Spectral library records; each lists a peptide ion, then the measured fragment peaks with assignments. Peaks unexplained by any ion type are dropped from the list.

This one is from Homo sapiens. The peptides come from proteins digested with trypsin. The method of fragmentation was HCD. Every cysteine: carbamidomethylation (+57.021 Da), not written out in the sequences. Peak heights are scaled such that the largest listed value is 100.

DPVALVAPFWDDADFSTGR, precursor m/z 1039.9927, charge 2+
[120.081,12] = F immonium / [169.133,15] = internal PV-CO / [175.119,8] = y1 / [185.092,6] = a2 / [185.128,7] = internal AL / [197.128,18] = internal PV / [213.087,10] = b2 / [268.165,25] = internal PVA /
[284.196,12] = internal VAL / [294.144,11] = b3-H2O / [312.155,35] = b3 / [381.249,17] = internal PVAL / [383.192,88] = b4 / [468.281,11] = a5 / [480.317,10] = internal PVALV / [496.276,87] = b5 /
[567.283,22] = y5 / [595.344,49] = b6 / [666.382,24] = b7 / [753.352,16] = y7 / [868.379,15] = y8 / [983.404,8] = y9 / [1169.483,9] = y10 / [1316.558,6] = y11 /
[1413.605,100] = y12 / [1484.643,42] = y13 / [1583.710,20] = y14
ID confidence: 99%

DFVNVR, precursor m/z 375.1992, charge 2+
[120.081,27] = F immonium / [175.119,19] = y1 / [186.124,2] = internal VN-CO / [214.118,7] = internal VN / [235.107,99] = a2 / [245.093,2] = b2-H2O / [257.160,5] = y2-NH3 / [263.102,19] = b2 /
[274.187,5] = y2 / [371.203,10] = y3-NH3 / [388.230,58] = y3 / [470.271,4] = y4-NH3 / [487.298,100] = y4
ID confidence: 95%

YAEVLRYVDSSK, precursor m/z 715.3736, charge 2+
[129.103,59] = y1-H2O / [130.087,41] = y1-NH3 / [136.076,82] = Y immonium / [147.113,64] = y1 / [207.114,57] = a2 / [216.135,14] = y2-H2O / [234.146,36] = y2 / [235.109,47] = b2 /
[303.168,8] = y3-H2O / [321.178,100] = y3 / [364.151,35] = b3 / [436.206,25] = y4 / [463.220,7] = b4 / [533.802,13] = y9^2 / [598.322,21] = y10^2 / [633.839,19] = y11^2 /
[698.339,11] = y6 / [706.368,25] = parent-H2O^2 / [706.869,28] = parent-H2O^2+i / [732.411,10] = b6 / [854.440,13] = y7 / [895.475,7] = b7 / [966.546,10] = a8 / [967.529,22] = y8 /
[994.538,20] = b8 / [1066.601,12] = y9 / [1109.567,87] = b9 / [1178.599,8] = b10-H2O / [1195.637,20] = y10 / [1255.629,7] = a11 / [1283.630,18] = b11
ID confidence: 99%